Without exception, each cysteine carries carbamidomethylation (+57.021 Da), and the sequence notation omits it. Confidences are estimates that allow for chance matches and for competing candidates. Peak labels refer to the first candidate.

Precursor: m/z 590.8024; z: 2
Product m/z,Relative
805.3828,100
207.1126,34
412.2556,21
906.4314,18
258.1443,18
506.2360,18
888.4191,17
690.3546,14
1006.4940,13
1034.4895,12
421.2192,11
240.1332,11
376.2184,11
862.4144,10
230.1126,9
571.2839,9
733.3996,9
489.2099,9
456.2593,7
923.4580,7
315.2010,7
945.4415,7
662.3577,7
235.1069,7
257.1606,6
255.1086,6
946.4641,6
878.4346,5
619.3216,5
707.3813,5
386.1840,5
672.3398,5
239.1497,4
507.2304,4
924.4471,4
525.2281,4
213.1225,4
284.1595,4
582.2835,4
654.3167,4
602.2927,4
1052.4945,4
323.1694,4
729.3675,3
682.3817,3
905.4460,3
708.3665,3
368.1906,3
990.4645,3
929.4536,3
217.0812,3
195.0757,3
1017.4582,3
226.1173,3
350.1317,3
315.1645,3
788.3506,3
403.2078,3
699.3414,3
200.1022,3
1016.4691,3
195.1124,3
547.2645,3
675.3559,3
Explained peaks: 207.1126 is a2+, 217.0812 is internal-DT, 230.1126 is internal-TQ, 235.1069 is b2+, 257.1606 is y2-H2O+, 258.1443 is y2-NH3+, 350.1317 is b3+, 376.2184 is y3+, 456.2593 is internal-DRIA, 489.2099 is b4-NH3+, 506.2360 is b4+, 582.2835 is p-NH3++, 602.2927 is b5-NH3+, 619.3216 is b5+, 662.3577 is a6+, 672.3398 is b6-H2O+, 690.3546 is b6+, 788.3506 is b7-NH3+, 805.3828 is b7+, 878.4346 is a8+, 888.4191 is b8-H2O+, 906.4314 is b8+, 1006.4940 is a9+, 1016.4691 is b9-H2O+, 1017.4582 is b9-NH3+, 1034.4895 is b9+
Shortlist:
  SFDRIADTQK: 99%
Mods: none
Calculated mass: 1179.5884 Da
Precursor error: +1.6 ppm
Share of listed intensity explained: 63%
Bonds covered: 8 of 9
Observed mass: 1179.590 Da
Order not fixed by the main ion series: S1-F2

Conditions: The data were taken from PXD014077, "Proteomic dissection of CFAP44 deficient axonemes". The sample material stems from Leishmania mexicana MHOM/GT/2001/U1103. The study asks how loss of the axonemal protein CFAP44 changes the protein composition of the Leishmania mexicana flagellar axoneme. Flagellar skeletons were purified from CFAP44 knockout promastigotes and the parental Cas9 T7 line and compared by label-free quantitative proteomics. Conditions of this sample: strain: MHOM/GT/2001/U1103 Cas9 T7; material: flagellar skeletons (axonemes) of promastigotes; genotype: parental (Cas9 T7); extract: detergent- and salt-insoluble flagellar skeleton fraction. Digestion enzyme: trypsin. Instrument: Q Exactive, HCD.